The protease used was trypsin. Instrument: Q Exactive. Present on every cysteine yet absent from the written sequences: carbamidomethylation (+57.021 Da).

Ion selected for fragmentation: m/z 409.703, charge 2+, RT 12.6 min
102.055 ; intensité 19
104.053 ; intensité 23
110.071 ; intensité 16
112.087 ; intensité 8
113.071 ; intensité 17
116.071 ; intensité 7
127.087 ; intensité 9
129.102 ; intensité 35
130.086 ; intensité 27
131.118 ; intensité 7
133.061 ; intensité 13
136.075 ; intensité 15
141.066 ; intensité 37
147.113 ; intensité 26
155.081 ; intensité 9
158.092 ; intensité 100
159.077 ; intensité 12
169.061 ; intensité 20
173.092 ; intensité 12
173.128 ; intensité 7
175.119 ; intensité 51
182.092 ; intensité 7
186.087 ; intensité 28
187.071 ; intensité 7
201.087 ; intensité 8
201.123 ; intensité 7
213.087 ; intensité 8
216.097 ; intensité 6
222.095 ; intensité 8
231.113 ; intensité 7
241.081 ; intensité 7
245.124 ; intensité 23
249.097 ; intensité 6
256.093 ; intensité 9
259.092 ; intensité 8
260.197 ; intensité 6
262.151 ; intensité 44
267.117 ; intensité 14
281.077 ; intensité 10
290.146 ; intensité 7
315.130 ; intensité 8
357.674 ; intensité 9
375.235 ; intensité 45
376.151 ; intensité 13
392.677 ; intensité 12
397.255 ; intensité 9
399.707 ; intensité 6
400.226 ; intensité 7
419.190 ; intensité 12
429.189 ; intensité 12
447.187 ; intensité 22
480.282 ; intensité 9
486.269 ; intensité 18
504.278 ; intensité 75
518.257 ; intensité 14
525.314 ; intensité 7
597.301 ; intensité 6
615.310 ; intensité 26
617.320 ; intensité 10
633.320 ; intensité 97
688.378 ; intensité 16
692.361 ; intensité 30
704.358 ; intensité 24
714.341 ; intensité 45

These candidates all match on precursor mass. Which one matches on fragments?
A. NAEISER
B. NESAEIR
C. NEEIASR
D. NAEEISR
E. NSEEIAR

D; NAEEISR. Counting the matched b and y ions gives 6 for A, 2 for B, 3 for C, 8 for D and 3 for E.

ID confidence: 99%
Interpreted peaks:
102.06: Imm-E
112.09: Imm-R-NH3
158.09: a2
169.06: b2-NH3
173.09: AE-CO internal
173.13: IS-CO internal
175.12: y1
186.09: b2
201.09: AE internal
201.12: IS internal
241.08: EE-H2O internal
245.12: y2-NH3
259.09: EE internal
262.15: y2
315.13: b3
375.24: y3
486.27: y4-H2O
504.28: y4
615.31: y5-H2O
633.32: y5
704.36: y6